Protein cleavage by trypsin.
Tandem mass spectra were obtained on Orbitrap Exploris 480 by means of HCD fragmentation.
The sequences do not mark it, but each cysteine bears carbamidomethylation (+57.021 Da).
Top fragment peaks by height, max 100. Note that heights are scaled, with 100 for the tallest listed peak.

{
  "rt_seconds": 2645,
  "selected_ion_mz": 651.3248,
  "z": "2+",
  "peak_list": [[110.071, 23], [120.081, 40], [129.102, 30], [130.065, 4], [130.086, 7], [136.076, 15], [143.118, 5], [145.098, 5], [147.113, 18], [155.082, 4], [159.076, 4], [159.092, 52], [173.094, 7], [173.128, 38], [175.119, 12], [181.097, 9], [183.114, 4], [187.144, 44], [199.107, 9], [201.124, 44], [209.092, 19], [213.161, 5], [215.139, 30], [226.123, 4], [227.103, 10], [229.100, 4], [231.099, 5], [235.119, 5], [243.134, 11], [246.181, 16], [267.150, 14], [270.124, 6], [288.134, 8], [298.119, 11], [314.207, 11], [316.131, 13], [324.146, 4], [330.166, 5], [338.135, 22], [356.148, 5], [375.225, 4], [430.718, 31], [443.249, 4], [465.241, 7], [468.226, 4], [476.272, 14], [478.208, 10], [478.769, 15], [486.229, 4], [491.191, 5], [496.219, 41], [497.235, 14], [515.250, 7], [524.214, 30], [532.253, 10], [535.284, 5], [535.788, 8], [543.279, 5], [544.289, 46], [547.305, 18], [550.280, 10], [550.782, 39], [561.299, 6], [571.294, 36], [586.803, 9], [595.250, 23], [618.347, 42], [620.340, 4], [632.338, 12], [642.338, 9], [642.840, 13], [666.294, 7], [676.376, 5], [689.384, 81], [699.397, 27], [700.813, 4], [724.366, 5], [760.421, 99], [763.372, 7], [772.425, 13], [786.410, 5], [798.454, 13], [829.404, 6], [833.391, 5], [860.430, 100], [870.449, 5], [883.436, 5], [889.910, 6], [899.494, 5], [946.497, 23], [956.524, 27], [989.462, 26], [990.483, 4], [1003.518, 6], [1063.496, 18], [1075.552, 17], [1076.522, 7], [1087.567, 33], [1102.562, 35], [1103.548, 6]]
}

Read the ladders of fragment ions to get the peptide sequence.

The precursor at m/z 651.3248, charge 2+, has a neutral mass of 1300.635 Da.

y ladder, starting at 19.018 for water plus a proton, read from the C-terminus:
y1 147.113: +128.095 = K
y2 246.181: +99.068 = V
y3 375.225: +129.044 = E
y4 476.272: +101.047 = T
y5 547.305: +71.033 = A
y6 618.347: +71.042 = A
y7 689.384: +71.037 = A
y8 760.421: +71.037 = A
y9 946.497: +186.076 = W
y10 1075.552: +129.055 = E
Whole peptide (MH+) minus the last y ion: 226.09 = a gap, perhaps E + P

We read the b series from the N-terminus, starting from a proton (1.007):
b2 227.103: +226.096 = a gap, perhaps E + P
b3 356.148: +129.045 = E

Putting the steps together: [226.096 Da]EWAAAATEVK. This is not a full sequence.

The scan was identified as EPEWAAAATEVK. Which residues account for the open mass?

226.096 Da is EP, whose residues add up to 226.095.
Peptide mass: 1300.630 Da (calculated).

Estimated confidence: 0.99
Explained peaks: y1-H2O 129.102; y1-NH3 130.086; y1 147.113; Imm-W 159.092; a2 199.107; b2-H2O 209.092; b2 227.103; y2 246.181; internal-TEV 330.166; b3-H2O 338.135; b3 356.148; y3 375.225; y9-NH3 2+ 465.241; y4 476.272; b4-H2O 524.214; y5 547.305; y11 2+ 586.803; b5-H2O 595.250; y6 618.347; b6-H2O 666.294; y7 689.384; y8 760.421; y9 946.497; y10 1075.552